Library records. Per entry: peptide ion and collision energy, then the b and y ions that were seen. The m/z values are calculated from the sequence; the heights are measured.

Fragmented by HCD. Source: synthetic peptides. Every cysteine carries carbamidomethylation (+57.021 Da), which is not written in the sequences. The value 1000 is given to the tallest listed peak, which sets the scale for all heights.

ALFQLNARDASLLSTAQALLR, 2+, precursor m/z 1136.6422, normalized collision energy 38
175.119 1000 "y1"
185.128 311 "b2"
288.203 115 "y2"
332.197 218 "b3"
401.287 125 "y3"
460.255 204 "b4"
472.324 115 "y4"
550.796 47 "b10(2+)"
573.340 117 "b5"
594.312 92 "b11(2+)"
600.383 119 "y5"
671.420 138 "y6"
707.396 51 "b13(2+)"
758.420 124 "b7"
772.468 81 "y7"
793.455 51 "y15(2+)"
850.476 57 "y16(2+)"
859.500 233 "y8"
907.018 46 "y17(2+)"
914.521 113 "b8"
936.502 100 "b18(2+)"
972.584 217 "y9"
1029.548 297 "b9"
1085.668 97 "y10"
1100.585 108 "b10"
1172.700 198 "y11"
1187.617 136 "b11"
1243.737 485 "y12"
1300.701 154 "b12"
1358.764 303 "y13"
1413.785 223 "b13"

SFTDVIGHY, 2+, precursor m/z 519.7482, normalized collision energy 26
182.081 17 "y1"
235.108 360 "b2"
294.661 4 "y5(2+)"
319.140 61 "y2"
336.155 74 "b3"
376.162 178 "y3"
402.698 57 "y7(2+)"
429.211 13 "b8(2+)"
451.182 58 "b4"
476.232 38 "y8(2+)"
489.246 234 "y4"
550.251 44 "b5"
588.314 155 "y5"
663.335 9 "b6"
703.341 277 "y6"
804.389 1000 "y7"
857.415 9 "b8"
951.457 7 "y8"

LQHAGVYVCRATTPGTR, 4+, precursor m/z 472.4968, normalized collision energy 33
175.119 164 "y1"
215.624 482 "y4(2+)"
242.150 57 "b2"
276.167 35 "y2"
333.188 344 "y3"
379.209 190 "b3"
430.241 1000 "y4"
450.246 90 "b4"
507.267 259 "b5"
510.256 753 "y9(2+)"
531.289 57 "y5"
549.279 104 "y15(3+)"
559.790 949 "y10(2+)"
592.803 28 "b10(2+)"
606.336 384 "b6"
628.322 55 "b11(2+)"
632.336 67 "y6"
641.322 853 "y11(2+)"
678.846 80 "b12(2+)"
690.856 38 "y12(2+)"
703.373 71 "y7"
719.367 156 "y13(2+)"
729.370 18 "b13(2+)"
754.886 195 "y14(2+)"
769.399 176 "b7"
806.407 24 "b15(2+)"

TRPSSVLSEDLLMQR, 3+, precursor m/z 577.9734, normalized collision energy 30
175.119 209 "y1"
258.156 88 "b2"
303.178 179 "y2"
314.674 26 "b6(2+)"
371.216 103 "b7(2+)"
414.732 104 "b8(2+)"
434.218 738 "y3"
479.254 21 "b9(2+)"
529.273 216 "b5"
536.767 132 "b10(2+)"
547.302 785 "y4"
593.309 52 "b11(2+)"
628.341 1000 "b6"
660.386 389 "y5"
741.425 569 "b7"
775.413 597 "y6"
828.457 141 "b8"
904.456 210 "y7"
957.500 59 "b9"
991.488 467 "y8"
1072.527 429 "b10"
1104.572 49 "y9"
1185.611 120 "b11"
1298.695 24 "b12"

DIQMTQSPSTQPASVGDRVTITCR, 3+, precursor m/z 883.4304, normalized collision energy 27
175.119 14 "y1"
229.118 111 "b2"
357.177 442 "b3"
488.217 116 "b4"
539.277 23 "y9(2+)"
588.811 17 "y10(2+)"
589.265 81 "b5"
632.327 14 "y11(2+)"
716.372 166 "y13(2+)"
780.402 39 "y14(2+)"
804.356 56 "b7"
830.925 40 "y15(2+)"
874.441 59 "y16(2+)"
922.968 1000 "y17(2+)"
966.484 712 "y18(2+)"
1030.513 411 "y19(2+)"
1081.037 481 "y20(2+)"
1146.557 239 "y21(2+)"
1210.586 31 "y22(2+)"

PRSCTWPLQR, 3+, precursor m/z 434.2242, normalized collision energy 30
175.119 135 "y1"
251.116 20 "b4(2+)"
254.161 36 "b2"
257.161 181 "y4(2+)"
301.639 18 "b5(2+)"
303.178 76 "y2"
394.679 27 "b6(2+)"
416.262 135 "y3"
501.224 67 "b4"
513.314 1000 "y4"
602.271 334 "b5"
788.351 48 "b6"
800.441 4 "y6"

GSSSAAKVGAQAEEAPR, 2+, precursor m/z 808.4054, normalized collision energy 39
145.061 55 "b2"
175.119 86 "y1"
272.172 132 "y2"
343.209 220 "y3"
390.162 50 "b5"
461.199 37 "b6"
472.251 148 "y4"
578.309 64 "y11(2+)"
601.294 50 "y5"
613.828 24 "y12(2+)"
672.331 102 "y6"
688.362 73 "b8"
800.390 102 "y7"
871.427 125 "y8"
928.448 1000 "y9"
1027.517 772 "y10"
1155.612 320 "y11"
1226.649 204 "y12"
1297.686 62 "y13"
1384.718 16 "y14"

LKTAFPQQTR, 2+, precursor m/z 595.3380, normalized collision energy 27
175.119 54 "y1"
242.186 380 "b2"
414.271 46 "b4"
538.796 161 "y9(2+)"
561.340 163 "b5"
629.337 559 "y5"
776.405 301 "y6"
847.442 264 "y7"
948.490 1000 "y8"